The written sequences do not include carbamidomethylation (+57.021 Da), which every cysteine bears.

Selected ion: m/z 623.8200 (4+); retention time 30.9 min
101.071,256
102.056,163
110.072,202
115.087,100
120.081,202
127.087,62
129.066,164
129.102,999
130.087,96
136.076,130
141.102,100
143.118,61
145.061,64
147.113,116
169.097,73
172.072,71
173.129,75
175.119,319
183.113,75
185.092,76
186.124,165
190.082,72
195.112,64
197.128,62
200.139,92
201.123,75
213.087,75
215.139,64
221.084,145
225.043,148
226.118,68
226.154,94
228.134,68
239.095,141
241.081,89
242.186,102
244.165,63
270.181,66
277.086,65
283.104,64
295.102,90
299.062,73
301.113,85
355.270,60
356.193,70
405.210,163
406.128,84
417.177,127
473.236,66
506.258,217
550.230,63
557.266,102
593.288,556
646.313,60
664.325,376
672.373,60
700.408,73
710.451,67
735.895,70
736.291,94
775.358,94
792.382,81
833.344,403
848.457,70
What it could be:
- IKINQIQM[+15.9949]KETVEEQASTTER, 98%
Formula: C103H178N30O39S; Theoretical neutral mass: 2491.2588 Da; Error: -3.2 ppm; Cleavages seen: 10 of 20; From protein: Cullin-4B (CUL4B, Q13620); Protein's organism: Homo sapiens; Precursor neutral mass: 2491.251 Da; Order not fixed by the main ion series: I1-K2, N4-I6, Q7-T11, V12-E14, T19-E20
Assignments:
y5 593.288
y6 664.325
y1 175.119
immonium Q 101.071
y4 506.258
immonium E 102.056
y3 405.210
b2 242.186
b4-H2O++ 226.154
y7-NH3 775.358
y7 792.382
internal INQ 356.193
b6 710.451
b3 355.270
y6-H2O 646.313
b11++ 672.373

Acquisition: In terms of species, the sample is from Homo sapiens. Experimental condition: material: primary fibroblasts; treatment: untreated control; extract: cytoplasmic fraction; method: LC-MS/MS data-dependent, Q Exactive, label-free. Digestion enzyme: trypsin. Fragment ions were generated by HCD.